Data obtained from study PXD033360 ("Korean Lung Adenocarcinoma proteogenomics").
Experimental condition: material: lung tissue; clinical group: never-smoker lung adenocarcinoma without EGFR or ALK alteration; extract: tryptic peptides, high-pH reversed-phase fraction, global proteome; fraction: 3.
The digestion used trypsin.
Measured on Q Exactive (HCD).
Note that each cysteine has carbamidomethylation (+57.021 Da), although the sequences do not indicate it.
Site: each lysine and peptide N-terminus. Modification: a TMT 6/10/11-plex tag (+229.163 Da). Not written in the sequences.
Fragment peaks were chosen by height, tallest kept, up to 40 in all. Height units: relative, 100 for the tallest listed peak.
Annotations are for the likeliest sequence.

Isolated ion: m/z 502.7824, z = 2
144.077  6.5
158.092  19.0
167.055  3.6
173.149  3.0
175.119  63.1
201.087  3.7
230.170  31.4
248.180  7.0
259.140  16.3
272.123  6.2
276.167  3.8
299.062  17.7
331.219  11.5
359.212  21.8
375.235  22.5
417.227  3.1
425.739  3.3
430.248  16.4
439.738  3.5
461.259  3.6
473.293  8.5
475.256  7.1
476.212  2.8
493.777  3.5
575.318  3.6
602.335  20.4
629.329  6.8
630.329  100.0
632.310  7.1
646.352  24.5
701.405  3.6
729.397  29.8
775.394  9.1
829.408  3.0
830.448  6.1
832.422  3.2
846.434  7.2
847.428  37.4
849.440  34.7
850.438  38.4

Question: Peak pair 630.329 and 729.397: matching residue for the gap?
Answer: Subtraction gives 99.068, which matches the residue mass of valine (V) (99.068).

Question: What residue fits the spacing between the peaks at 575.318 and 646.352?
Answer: The observed gap, 71.034, agrees with the residue mass of alanine (A), 71.037.

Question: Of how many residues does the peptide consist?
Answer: 7 amino acid residues.

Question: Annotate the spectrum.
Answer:
y1 +R: 175.119
y2 +T: 276.167
y3 +V: 375.235
y5 +AE: 575.318
y6 +A: 646.352
b1 +E: 359.212
b2 +A: 430.248
b4 +AE: 630.329
b5 +V: 729.397
b6 +T: 830.448
y1-NH3: 158.092
y2-NH3: 259.140
y6-NH3: 629.329
a1: 331.219
a3: 473.293
a4: 602.335
a5: 701.405
p-H2O++: 493.777
internal-AE: 201.087
internal-AAE: 272.123
intact tag: 230.170

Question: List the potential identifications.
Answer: EAAEVTR
Confidence: 0.95